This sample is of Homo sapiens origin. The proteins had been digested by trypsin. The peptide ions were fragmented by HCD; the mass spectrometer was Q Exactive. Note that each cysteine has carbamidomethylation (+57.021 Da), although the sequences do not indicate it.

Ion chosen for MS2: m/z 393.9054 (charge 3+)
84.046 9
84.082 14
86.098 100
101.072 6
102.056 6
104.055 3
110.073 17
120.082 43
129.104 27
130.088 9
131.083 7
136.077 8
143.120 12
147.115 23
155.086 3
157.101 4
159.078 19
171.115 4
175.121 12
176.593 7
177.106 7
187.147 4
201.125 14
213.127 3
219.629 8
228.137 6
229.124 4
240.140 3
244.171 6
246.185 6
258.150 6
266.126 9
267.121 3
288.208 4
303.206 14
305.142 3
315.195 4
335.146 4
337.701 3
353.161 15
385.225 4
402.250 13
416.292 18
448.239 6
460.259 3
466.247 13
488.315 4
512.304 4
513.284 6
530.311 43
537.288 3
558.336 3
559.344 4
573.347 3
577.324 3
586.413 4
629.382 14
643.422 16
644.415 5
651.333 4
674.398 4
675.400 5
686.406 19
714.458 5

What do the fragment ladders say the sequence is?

With m/z 393.9054 and charge 3+, the precursor has a neutral mass of 1178.694 Da.

y series | from C-terminus | start H2O + H+ (19.018):
y1 147.115: +128.097 = K
y2 246.185: +99.070 = V
y3 303.206: +57.021 = G
y4 416.292: +113.086 = L/I
y? 643.422: +227.130 = a gap that may be A + R, or L/I + N, or Q + V (this step gives no order)
y? 714.458: +71.036 = A
Difference between MH+ and the last y ion: 465.24 = a stretch that the mass alone does not identify

b series, reading in from the N-terminus, initial value a proton (1.007):
b2 266.126: +265.119 = a gap that may be H + Q (this step gives no order)
b3 353.161: +87.035 = S
b4 466.247: +113.086 = L/I
b5 537.288: +71.041 = A
b? 651.333: +114.045 = tentatively N, or G + G

Between the cleavages of b 651.333 and y 416.292, by the precursor mass: 113.08 = L/I

What the steps support is <gap 265.119>SLA<gap 114.045>LLGVK; they leave the rest open. Any L could be I.

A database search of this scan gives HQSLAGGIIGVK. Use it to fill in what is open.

265.119 Da is HQ, whose residues add up to 265.117.
114.045 Da is GG, whose residues add up to 114.043.
Whole peptide: calculated 1178.677 Da, measured 1178.694.

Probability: 99%
Ions assigned: y1 = 147.115; y2 = 246.185; y3 = 303.206; y4 = 416.292; y7 = 643.422; y8 = 714.458; b2 = 266.126; b3 = 353.161; b4 = 466.247; b5 = 537.288; b7 = 651.333; y1-H2O = 129.104; y1-NH3 = 130.088; b4-H2O = 448.239; int. GGI = 228.137; immonium Q-NH3 = 84.046; immonium K-NH3 = 84.082; immonium L/I = 86.098; immonium Q = 101.072; immonium H = 110.073